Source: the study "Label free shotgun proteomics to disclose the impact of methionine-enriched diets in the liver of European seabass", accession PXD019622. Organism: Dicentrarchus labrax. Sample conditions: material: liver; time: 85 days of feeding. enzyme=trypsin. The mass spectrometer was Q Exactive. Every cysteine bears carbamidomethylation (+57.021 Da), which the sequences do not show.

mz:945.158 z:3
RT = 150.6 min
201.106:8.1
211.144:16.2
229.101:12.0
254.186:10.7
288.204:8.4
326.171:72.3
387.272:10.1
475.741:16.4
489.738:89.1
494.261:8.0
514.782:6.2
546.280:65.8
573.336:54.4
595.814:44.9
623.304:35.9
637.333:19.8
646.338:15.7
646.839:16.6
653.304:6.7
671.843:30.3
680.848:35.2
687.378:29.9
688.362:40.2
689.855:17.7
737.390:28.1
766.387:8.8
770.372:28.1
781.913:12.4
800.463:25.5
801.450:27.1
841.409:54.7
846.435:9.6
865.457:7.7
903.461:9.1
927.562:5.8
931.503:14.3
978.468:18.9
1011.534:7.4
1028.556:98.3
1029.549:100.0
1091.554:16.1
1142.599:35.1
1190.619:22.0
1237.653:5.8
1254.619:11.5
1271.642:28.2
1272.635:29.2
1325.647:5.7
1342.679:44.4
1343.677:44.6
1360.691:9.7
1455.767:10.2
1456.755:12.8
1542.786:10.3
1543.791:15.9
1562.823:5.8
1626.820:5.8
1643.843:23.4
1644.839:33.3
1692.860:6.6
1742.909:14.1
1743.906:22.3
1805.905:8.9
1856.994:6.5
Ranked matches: no confident match